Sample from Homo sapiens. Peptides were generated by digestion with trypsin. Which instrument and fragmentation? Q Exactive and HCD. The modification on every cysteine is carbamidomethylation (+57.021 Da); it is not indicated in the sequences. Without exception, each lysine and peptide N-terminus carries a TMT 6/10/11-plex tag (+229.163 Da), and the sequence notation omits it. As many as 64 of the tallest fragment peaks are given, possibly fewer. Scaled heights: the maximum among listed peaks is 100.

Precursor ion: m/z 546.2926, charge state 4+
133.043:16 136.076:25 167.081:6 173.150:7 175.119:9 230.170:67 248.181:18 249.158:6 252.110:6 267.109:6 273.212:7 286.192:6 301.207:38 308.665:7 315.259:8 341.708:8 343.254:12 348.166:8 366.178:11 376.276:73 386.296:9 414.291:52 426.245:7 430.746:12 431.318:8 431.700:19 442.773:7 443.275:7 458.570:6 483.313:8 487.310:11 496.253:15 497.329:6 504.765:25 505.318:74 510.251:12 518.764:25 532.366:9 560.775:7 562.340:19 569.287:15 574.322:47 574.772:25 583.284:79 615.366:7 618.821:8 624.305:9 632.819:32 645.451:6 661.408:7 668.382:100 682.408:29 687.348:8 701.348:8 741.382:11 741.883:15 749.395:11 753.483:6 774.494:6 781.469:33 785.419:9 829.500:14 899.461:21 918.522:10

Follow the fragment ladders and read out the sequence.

For precursor m/z 546.2926 and charge 4+: neutral mass 2181.141 Da.

The y ladder begins at 19.018 (water plus a proton) and is read from the C-terminus:
y1 376.276: +357.258 = K(+229.16)
y2 505.318: +129.042 = E
y3 668.382: +163.064 = Y
y4 781.469: +113.087 = L/I
y5 918.522: +137.053 = H
Intact peptide (MH+) less the final y ion: 1263.63 = a gap (residues unknown)

Start at 1.007 (a proton) and follow the b series from the N-terminus:
b1 301.207: +300.200 = A with the terminal +229.16
b2 414.291: +113.084 = L/I
b3 574.322: +160.031 = C(+57.02)
b5 785.419: +211.097 = perhaps N + P (order unknown)
b6 899.461: +114.042 = N

Given the precursor mass, the b ion at 899.461 and the y ion at 918.522 break bonds that are 365.17 apart: a gap (residues unknown)

Reading, N- to C-terminus: ALC(211.097 Da)N(365.17 Da)HLYEK (unresolved stretches are given as masses). L = Leu or Ile.

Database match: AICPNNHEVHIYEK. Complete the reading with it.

211.097: PN, 211.096 by calculation
365.17: HEV, 365.170 by calculation
The whole peptide comes to 2181.141 Da, against 2181.141 measured.

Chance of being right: 99%
Peak labels: 133.043 Imm-C(cam), 136.076 Imm-Y, 230.170 intact tag, 252.110 internal-NH, 267.109 internal-HE, 273.212 a1, 301.207 b1, 348.166 internal-HEV-H2O, 366.178 internal-HEV, 376.276 y1, 386.296 a2, 414.291 b2, 487.310 y2-H2O, 505.318 y2, 510.251 b7-NH3^2, 518.764 b7^2, 574.322 b3, 574.772 b8-NH3^2, 583.284 b8^2, 624.305 b9-NH3^2, 632.819 b9^2, 668.382 y3, 701.348 b10^2, 781.469 y4, 785.419 b5, 899.461 b6, 918.522 y5